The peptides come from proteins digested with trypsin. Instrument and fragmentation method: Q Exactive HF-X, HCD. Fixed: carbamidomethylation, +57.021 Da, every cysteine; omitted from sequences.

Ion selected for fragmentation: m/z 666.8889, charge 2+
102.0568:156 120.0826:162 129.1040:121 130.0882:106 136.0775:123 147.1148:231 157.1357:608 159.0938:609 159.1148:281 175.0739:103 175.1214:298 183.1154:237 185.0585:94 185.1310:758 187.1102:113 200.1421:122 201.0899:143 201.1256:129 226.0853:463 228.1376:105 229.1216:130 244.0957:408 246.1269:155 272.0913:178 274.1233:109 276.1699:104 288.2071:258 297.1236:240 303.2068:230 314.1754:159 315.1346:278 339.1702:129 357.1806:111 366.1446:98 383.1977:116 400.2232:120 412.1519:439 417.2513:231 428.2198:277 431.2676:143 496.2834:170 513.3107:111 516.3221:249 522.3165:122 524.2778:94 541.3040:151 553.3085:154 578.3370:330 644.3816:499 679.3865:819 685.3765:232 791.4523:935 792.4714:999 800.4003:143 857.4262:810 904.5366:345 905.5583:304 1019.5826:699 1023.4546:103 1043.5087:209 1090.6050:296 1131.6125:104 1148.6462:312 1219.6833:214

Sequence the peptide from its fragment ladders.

Taking the precursor at m/z 666.8889 with its charge of 2+, we get a neutral mass of 1331.763 Da.

y ladder, starting at 19.018 for water plus a proton, read from the C-terminus:
y1 147.1148: +128.0970 = K
y 303.2068: +156.0920 = maybe R, or G + V; order not shown
y 431.2676: +128.0608 = Q
y 578.3370: +147.0694 = F
y 679.3865: +101.0495 = T
y 792.4714: +113.0849 = L/I
y 905.5583: +113.0869 = L/I
y 1148.6462: +243.0879 = maybe D + Q, or E + N, or G + W; order not shown
y 1219.6833: +71.0371 = A
Step from the last y ion to MH+: 113.09 = L/I

b ions in order from the N-terminus, measured from a proton (1.007):
b2 185.1310: +184.1237 = maybe A + L/I; order not shown
b3 314.1754: +129.0444 = E
b4 428.2198: +114.0444 = N
b5 541.3040: +113.0842 = L/I

The steps fix LAENLLTFQ(156.0920 Da)K, where a mass stands for residues that they leave open. L is written for L/I.

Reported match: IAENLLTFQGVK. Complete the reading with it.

156.0920: GV, 156.090 by calculation
Whole peptide: calculated 1331.745 Da, measured 1331.763.

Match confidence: high, 99%
Fragment matches: 147.11 y1 +K, 303.21 y3 +GV, 431.27 y4 +Q, 578.34 y5 +F, 679.39 y6 +T, 792.47 y7 +L, 905.56 y8 +L, 1148.65 y10 +EN, 1219.68 y11 +A, 185.13 b2 +IA, 314.18 b3 +E, 428.22 b4 +N, 541.30 b5 +L, 129.10 y1-H2O, 130.09 y1-NH3, 1131.61 y10-NH3, 524.28 b5-NH3, 157.14 a2, 400.22 a4, 513.31 a5, 339.17 internal-ENL-H2O, 357.18 internal-ENL, 102.06 Imm-E, 120.08 Imm-F
Likely also present: ENADLFQVEIR, 2+, precursor 667.35. Ions: 175.12 y1, 244.10 b2, 288.21 y2, 315.13 b3, 417.25 y3, 516.32 y4, 644.38 y5, 791.45 y6, 904.54 y7, 1090.61 y9